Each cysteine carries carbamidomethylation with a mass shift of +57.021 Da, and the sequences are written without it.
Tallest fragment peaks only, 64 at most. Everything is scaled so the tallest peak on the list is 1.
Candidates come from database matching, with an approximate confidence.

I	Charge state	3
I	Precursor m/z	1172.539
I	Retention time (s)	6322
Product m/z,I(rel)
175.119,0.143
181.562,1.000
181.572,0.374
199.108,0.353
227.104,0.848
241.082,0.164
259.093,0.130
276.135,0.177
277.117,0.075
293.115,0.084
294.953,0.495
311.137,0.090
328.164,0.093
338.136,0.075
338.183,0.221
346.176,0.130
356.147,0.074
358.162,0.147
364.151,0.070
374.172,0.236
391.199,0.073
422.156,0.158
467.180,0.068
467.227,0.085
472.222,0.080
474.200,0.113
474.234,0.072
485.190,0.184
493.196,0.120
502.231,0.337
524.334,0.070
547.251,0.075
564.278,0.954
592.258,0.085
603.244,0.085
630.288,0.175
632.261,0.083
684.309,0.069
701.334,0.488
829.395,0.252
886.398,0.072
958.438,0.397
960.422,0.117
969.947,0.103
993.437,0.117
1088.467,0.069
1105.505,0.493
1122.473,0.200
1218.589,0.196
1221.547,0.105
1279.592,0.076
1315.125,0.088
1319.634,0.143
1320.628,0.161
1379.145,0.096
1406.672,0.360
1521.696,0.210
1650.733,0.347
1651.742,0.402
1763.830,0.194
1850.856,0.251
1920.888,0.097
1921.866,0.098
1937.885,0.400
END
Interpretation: (ac)-SEPEFQQAYEEVVSSLEDSTLFEQHPEYR
ID confidence: 99%
PTMs: acetylation on the N-terminus; Elemental formula: C155H223N37O57; Theoretical neutral mass: 3514.5689 Da; Backbone bonds with an ion: 21 of 28; Species: Saccharomyces cerevisiae; Neutral mass: 3514.595 Da
Annotated peaks: 175.12 (y1+), 199.11 (int(EP-CO)), 227.10 (int(EP)), 241.08 (b2-H2O+), 259.09 (b2+), 276.14 (int(FQ)), 277.12 (int(EF)), 293.12 (int(YE)), 328.16 (int(QQA)), 338.14 (b3-H2O+), 338.18 (y2+), 356.15 (b3+), 358.16 (int(EEV)), 364.15 (int(AYE)), 374.17 (int(PEF)), 422.16 (int(YEE)), 467.18 (b4-H2O+), 467.23 (y3+), 485.19 (b4+), 493.20 (int(AYEE)), 502.23 (int(PEFQ)), 547.25 (y4-NH3+), 564.28 (y4+), 630.29 (int(PEFQQ)), 632.26 (b5+), 684.31 (y5-NH3+), 701.33 (y5+), 829.40 (y6+), 958.44 (y7+), 1088.47 (y8-NH3+), 1105.51 (y8+), 1122.47 (b9+), 1218.59 (y9+), 1319.63 (y10+), 1320.63 (y10+ M+1), 1406.67 (y11+), 1521.70 (y12+), 1650.73 (y13+), 1651.74 (y13+ M+1), 1763.83 (y14+), 1850.86 (y15+), 1920.89 (y16-NH3+), 1937.89 (y16+)

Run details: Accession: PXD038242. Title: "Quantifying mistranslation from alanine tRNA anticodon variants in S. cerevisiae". The sample derives from Saccharomyces cerevisiae. The study measures how much alanine is wrongly incorporated into yeast proteins when cells express one of 57 alanine tRNAs with altered anticodons. Each strain carries a single-copy plasmid with one tRNA variant under doxycycline induction, and the proteome is analysed by LC-MS/MS to detect substitutions of the codon-specified amino acid by alanine. Sample details: material: cells; medium: medium lacking leucine and uracil. Digestion was done with trypsin. The instrument in this experiment was Orbitrap Eclipse; ions were fragmented by HCD.